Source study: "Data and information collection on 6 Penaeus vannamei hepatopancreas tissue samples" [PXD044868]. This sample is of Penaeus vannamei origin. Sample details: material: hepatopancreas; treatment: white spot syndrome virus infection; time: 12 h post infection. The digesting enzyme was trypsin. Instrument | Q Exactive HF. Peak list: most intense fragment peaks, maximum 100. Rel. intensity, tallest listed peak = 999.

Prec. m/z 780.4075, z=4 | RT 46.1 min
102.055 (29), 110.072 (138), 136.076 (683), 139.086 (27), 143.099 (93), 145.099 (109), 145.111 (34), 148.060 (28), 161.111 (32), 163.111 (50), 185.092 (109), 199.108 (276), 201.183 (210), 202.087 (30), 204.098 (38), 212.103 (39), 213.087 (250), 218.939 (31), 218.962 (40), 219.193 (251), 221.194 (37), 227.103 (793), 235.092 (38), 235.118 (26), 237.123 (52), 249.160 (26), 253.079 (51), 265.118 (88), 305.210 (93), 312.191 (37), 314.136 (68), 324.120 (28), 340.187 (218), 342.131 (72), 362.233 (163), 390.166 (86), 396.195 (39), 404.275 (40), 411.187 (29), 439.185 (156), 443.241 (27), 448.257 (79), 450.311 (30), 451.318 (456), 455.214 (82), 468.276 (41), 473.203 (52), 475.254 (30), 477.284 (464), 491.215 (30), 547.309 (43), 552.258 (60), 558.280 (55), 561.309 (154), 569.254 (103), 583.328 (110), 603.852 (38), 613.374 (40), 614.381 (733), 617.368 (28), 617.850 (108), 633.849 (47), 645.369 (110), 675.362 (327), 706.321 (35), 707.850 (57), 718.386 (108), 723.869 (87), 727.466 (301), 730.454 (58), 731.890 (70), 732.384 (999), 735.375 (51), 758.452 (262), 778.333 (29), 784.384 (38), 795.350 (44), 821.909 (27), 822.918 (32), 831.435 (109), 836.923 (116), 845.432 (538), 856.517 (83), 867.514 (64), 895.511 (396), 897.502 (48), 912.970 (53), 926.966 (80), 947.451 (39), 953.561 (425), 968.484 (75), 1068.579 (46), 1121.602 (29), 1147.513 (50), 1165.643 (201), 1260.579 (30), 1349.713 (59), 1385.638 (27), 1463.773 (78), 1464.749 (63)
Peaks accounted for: {"451.32": "y1 +K(itraq8)", "614.38": "y2 +Y", "727.47": "y3 +I", "856.52": "y4 +E", "953.56": "y5 +P", "477.28": "y5(2+)", "1068.58": "y6 +D", "1165.64": "y7 +P", "583.33": "y7(2+)", "633.85": "y8(2+) +T", "362.23": "b1 +(itraq8)-G", "645.37": "b3 +PW", "758.45": "b4 +I", "895.51": "b5 +H", "448.26": "b5(2+)", "1121.60": "b7 +PE", "561.31": "b7(2+)", "617.85": "b8(2+) +I", "1349.71": "b9 +D", "675.36": "b9(2+)", "1463.77": "b10 +N", "732.38": "b10(2+)", "845.43": "b12(2+) +PE", "926.97": "b13(2+) +Y", "468.28": "y5-H2O(2+)", "723.87": "b10-NH3(2+)", "836.92": "b12-NH3(2+)", "968.48": "b14-H2O(2+)", "617.37": "a3", "730.45": "a4", "867.51": "a5", "185.09": "int PD-CO", "199.11": "int TP", "212.10": "int NP", "213.09": "int PD", "227.10": "int PE", "235.12": "int HP", "237.12": "int YT-CO", "265.12": "int YT", "314.14": "int TPD", "324.12": "int DPE-H2O", "340.19": "int PEI", "342.13": "int DPE", "390.17": "int PEY", "411.19": "int TPDP", "439.19": "int PDPE", "455.21": "int PEID", "491.22": "int PEYT", "569.25": "int PEIDN", "102.06": "immonium E", "110.07": "immonium H", "136.08": "immonium Y", "305.21": "tag ion"}
Proposed sequence: (itraq8)-GPWIHPEIDNPEYTPDPEIYK(itraq8), probability 0.99
Monoisotopic mass: 3117.5909 Da | Share of listed intensity explained: 80% | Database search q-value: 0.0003 | Stretches of unproven order: P2-W3, P6-E7, P11-E12